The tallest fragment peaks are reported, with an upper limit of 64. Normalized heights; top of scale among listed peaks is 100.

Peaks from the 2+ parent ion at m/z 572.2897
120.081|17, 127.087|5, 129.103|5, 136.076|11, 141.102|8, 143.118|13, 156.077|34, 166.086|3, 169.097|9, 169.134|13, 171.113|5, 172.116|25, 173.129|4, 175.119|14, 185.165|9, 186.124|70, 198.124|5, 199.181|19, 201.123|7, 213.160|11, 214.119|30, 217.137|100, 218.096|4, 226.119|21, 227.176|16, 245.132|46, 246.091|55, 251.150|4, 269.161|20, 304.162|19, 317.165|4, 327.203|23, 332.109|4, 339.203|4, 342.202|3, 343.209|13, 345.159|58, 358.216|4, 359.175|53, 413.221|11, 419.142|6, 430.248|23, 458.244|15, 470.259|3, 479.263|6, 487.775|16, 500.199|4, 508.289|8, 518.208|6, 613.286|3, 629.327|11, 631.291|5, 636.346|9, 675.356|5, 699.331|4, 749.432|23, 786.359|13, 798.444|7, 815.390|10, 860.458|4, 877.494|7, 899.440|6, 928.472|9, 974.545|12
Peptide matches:
1. MLISSEDVLH (confidence 99%)
PTMs: none
Error: +0.6 ppm
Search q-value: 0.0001
Precursor neutral mass: 1142.565 Da
Order not shown by the fragments: M1-L2, S5-V8
Fragment annotation:
120.081|17 "?", 127.087|5 "?", 129.103|5 "?", 136.076|11 "?", 141.102|8 "?", 143.118|13 "?", 156.077|34 "y1", 166.086|3 "?", 169.097|9 "?", 169.134|13 "?", 171.113|5 "?", 172.116|25 "?", 173.129|4 "?", 175.119|14 "?", 185.165|9 "?", 186.124|70 "?", 198.124|5 "?", 199.181|19 "?", 201.123|7 "?", 213.160|11 "?", 214.119|30 "?", 217.137|100 "a2", 218.096|4 "?", 226.119|21 "?", 227.176|16 "?", 245.132|46 "b2", 246.091|55 "?", 251.150|4 "y2-H2O", 269.161|20 "y2", 304.162|19 "?", 317.165|4 "?", 327.203|23 "?", 332.109|4 "internal SED", 339.203|4 "?", 342.202|3 "?", 343.209|13 "?", 345.159|58 "?", 358.216|4 "b3", 359.175|53 "?", 413.221|11 "?", 419.142|6 "internal SSED", 430.248|23 "?", 458.244|15 "?", 470.259|3 "?", 479.263|6 "?", 487.775|16 "?", 500.199|4 "?", 508.289|8 "?", 518.208|6 "?", 613.286|3 "?", 629.327|11 "?", 631.291|5 "?", 636.346|9 "?", 675.356|5 "?", 699.331|4 "y6", 749.432|23 "?", 786.359|13 "y7", 798.444|7 "?", 815.390|10 "?", 860.458|4 "?", 877.494|7 "?", 899.440|6 "y8", 928.472|9 "?", 974.545|12 "?"

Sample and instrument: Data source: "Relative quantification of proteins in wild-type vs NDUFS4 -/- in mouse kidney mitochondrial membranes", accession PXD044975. Sample from Mus musculus. Sample conditions: material: kidney mitochondrial membranes; genotype: Ndufs4 knockout (-/-); health: Leigh syndrome model; time: age 4-5 weeks. The protease here was trypsin. Fragmentation was carried out by HCD, with Q Exactive HF as the instrument.